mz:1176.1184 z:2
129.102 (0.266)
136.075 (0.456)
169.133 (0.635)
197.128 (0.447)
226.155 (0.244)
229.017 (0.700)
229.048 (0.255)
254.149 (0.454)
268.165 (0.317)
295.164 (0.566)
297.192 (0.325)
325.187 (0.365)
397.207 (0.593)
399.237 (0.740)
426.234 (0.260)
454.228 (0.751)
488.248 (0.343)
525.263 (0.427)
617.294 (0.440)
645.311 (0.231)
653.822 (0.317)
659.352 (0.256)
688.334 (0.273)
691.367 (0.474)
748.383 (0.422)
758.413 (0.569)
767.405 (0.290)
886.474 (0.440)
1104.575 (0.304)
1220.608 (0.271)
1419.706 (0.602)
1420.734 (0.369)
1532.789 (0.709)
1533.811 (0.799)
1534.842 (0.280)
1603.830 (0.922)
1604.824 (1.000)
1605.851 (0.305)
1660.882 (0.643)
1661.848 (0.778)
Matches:
1) KAGAAPYVQAFDSLLAGPVAEYL (prob. 99%)
PTMs: none | Formula: C110H167N25O32 | Intensity explained: 63% | Order not fixed by the main ion series: K1-A5, P6-Y7, A10-F11, D12-S13, P18-E21, Y22-L23
Peak assignments: immonium Y at 136.08, internal PV-CO at 169.13, internal PV at 197.13, internal GPV at 254.15, internal PVA at 268.17, y2 at 295.16, internal AGPV at 325.19, internal PVAE at 397.21, b5 at 399.24, internal PYVQ at 488.25, b13-NH3++ at 645.31, b13++ at 653.82, b7 at 659.35, y6 at 691.37, y7 at 748.38, b8 at 758.41, b9 at 886.47, b11 at 1104.58, b14 at 1419.71, b15 at 1532.79, b16 at 1603.83, b16 isotope at 1604.82, b17 at 1660.88

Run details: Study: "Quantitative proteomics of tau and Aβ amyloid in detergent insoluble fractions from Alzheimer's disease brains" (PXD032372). Derived from Homo sapiens. Sarkosyl-insoluble pellets from frontal cortex of Alzheimer's disease brains were analysed by quantitative proteomics to measure amyloid-beta and tau peptides and their modifications. All runs are from AD brains; there is no control group. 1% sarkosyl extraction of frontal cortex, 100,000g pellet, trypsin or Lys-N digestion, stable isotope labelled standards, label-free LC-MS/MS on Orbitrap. Experimental condition: material: frontal cortex; clinical group: Alzheimer's disease. The peptides come from proteins digested with Lys-N. The instrument was Orbitrap Eclipse, and the fragmentation method was HCD.